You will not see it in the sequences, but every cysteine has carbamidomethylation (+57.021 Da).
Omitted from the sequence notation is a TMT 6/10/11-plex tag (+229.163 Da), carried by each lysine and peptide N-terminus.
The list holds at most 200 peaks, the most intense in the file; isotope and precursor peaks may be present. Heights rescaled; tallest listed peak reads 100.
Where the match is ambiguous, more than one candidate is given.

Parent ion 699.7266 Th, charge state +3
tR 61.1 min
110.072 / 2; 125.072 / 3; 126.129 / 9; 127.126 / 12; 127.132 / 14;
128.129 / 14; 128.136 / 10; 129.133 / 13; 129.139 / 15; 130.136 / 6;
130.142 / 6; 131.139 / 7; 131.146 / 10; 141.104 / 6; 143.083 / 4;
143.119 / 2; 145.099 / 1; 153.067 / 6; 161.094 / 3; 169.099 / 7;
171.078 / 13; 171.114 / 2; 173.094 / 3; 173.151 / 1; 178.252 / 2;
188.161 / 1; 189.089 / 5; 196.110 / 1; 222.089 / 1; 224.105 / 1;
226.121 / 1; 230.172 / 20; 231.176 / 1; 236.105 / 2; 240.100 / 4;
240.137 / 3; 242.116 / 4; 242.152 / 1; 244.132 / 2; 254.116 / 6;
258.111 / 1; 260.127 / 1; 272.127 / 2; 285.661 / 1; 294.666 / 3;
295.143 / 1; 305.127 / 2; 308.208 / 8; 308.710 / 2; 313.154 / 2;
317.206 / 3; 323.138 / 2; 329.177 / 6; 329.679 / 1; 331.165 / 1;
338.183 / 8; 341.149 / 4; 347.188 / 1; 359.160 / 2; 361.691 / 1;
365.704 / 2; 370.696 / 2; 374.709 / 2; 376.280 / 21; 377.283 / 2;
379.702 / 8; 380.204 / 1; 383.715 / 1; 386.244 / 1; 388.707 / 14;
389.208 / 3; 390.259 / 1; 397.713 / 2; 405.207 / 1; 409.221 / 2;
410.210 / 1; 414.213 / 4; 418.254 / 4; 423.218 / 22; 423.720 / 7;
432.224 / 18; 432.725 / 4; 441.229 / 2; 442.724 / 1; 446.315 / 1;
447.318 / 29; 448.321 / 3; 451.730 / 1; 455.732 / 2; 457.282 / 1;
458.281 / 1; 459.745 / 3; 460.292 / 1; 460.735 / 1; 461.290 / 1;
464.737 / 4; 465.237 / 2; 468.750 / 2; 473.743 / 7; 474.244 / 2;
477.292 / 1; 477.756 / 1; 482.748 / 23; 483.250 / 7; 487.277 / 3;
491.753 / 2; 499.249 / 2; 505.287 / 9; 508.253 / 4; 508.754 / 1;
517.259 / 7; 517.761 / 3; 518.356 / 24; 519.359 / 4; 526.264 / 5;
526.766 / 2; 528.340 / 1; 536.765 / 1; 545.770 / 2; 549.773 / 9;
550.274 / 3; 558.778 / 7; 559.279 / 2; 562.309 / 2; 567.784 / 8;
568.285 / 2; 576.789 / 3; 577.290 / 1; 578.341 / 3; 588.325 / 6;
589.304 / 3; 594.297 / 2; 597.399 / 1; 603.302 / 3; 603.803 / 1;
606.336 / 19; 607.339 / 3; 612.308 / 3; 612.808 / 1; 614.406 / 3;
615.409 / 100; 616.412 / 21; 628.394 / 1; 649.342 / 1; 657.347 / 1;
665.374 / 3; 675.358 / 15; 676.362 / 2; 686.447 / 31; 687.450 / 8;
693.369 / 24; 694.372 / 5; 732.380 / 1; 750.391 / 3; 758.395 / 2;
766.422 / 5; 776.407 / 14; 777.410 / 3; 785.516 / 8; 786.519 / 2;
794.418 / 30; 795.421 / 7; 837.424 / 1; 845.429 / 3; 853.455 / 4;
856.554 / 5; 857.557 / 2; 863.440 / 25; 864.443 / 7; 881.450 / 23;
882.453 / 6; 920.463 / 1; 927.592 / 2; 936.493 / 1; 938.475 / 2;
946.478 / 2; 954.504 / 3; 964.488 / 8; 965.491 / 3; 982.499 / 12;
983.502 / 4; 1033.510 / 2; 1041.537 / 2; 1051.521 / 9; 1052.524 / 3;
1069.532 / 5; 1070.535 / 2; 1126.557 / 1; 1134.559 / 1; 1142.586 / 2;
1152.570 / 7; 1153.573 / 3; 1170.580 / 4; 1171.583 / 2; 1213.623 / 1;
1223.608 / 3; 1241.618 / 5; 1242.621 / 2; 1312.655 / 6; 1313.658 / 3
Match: STSTSTSTSTAAVAPAAK (confidence 0.99)
Calculated mass: 2096.1367 Da
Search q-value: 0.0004
Source protein: Peptidoglycan-binding LysM (Dhaf_2242, B8FSR2)
Order not shown by the fragments: none
What each peak is:
reporter ion 126.129
reporter ion 127.126
reporter ion 127.132
reporter ion 128.129
reporter ion 128.136
reporter ion 129.133
reporter ion 129.139
reporter ion 130.136
reporter ion 130.142
reporter ion 131.139
reporter ion 131.146
AP-CO internal 141.104
AA internal 143.083
AV-CO internal 143.119
TA-CO internal 145.099
TS-CO internal 161.094
AP internal 169.099
TS-H2O internal 171.078
AV internal 171.114
TA internal 173.094
TS internal 189.089
TAA-H2O internal 226.121
whole tag 230.172
whole tag isotope 231.176
APA internal 240.137
STA-H2O internal 242.116
AAV internal 242.152
TAA internal 244.132
STA internal 260.127
y4(2+) 308.208
y4(2+) isotope 308.710
b1 317.206
STAA internal 331.165
y1 376.280
y1 isotope 377.283
a2 390.259
b2 418.254
y2 447.318
y2 isotope 448.321
a3 477.292
b3-H2O 487.277
b3 505.287
y3 518.356
y3 isotope 519.359
a4 578.341
b4-H2O 588.325
y4-H2O 597.399
b4 606.336
b4 isotope 607.339
y4 615.409
y4 isotope 616.412
a5 665.374
b5-H2O 675.358
b5-H2O isotope 676.362
y5 686.447
y5 isotope 687.450
b5 693.369
b5 isotope 694.372
a6 766.422
b6-H2O 776.407
b6-H2O isotope 777.410
y6 785.516
y6 isotope 786.519
b6 794.418
b6 isotope 795.421
a7 853.455
y7 856.554
y7 isotope 857.557
b7-H2O 863.440
b7-H2O isotope 864.443
b7 881.450
b7 isotope 882.453
y8 927.592
a8 954.504
b8-H2O 964.488
b8-H2O isotope 965.491
b8 982.499
b8 isotope 983.502
a9 1041.537
b9-H2O 1051.521
b9-H2O isotope 1052.524
b9 1069.532
b9 isotope 1070.535
a10 1142.586
b10-H2O 1152.570
b10-H2O isotope 1153.573
b10 1170.580
b10 isotope 1171.583
a11 1213.623
b11-H2O 1223.608
b11 1241.618
b11 isotope 1242.621
b12 1312.655
b12 isotope 1313.658

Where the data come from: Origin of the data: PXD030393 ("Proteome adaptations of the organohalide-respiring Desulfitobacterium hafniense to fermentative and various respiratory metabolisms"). The sample comes from Desulfitobacterium hafniense DCB-2. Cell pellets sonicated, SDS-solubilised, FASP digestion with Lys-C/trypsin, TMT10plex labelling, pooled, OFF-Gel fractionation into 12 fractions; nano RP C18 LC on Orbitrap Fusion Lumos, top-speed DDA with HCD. Recorded for this sample: strain: DCB-2; material: cells; extract: OFF-Gel peptide fraction; fraction: 12. enzyme=trypsin. Instrument: Orbitrap Fusion Lumos; fragmentation: HCD.